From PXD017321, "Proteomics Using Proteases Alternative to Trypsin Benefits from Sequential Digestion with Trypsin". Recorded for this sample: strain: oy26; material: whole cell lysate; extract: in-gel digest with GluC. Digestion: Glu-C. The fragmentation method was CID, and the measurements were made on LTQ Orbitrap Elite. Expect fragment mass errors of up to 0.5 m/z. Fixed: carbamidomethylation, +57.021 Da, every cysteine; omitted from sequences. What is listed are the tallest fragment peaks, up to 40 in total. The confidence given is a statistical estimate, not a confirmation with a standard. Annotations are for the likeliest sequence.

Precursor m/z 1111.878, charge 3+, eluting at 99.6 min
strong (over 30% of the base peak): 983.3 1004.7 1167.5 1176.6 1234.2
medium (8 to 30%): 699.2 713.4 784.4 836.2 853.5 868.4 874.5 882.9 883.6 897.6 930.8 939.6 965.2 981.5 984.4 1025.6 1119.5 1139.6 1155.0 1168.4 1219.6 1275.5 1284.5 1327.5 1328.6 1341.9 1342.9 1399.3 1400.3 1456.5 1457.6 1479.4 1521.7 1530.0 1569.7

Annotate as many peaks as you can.
b22 2+ at 1176.6; y8 at 983.3; y10 at 1167.5; y11 at 1327.5; b28 2+ at 1530.0; b25 2+ at 1341.9; y12 at 1456.5; y7 at 868.4; b8 at 784.4; y12 isotope at 1457.6; b9 at 897.6; b26 2+ at 1399.3; b24 2+ at 1284.5; b18 2+ at 939.6; y13 at 1569.7; b13 2+ at 699.2; y11 isotope at 1328.6; b10 at 1025.6; b27 2+ at 1479.4; y8 isotope at 984.4; y10 isotope at 1168.4; b7 at 713.4; b21 2+ at 1119.5; y20 2+ at 1155.0; b11 at 1139.6; b17 2+ at 882.9; y8-H2O at 965.2

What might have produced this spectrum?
{"LTSAIKVALQNKEGPTLIECAIDTDDCTQE": "very strong, 99%"}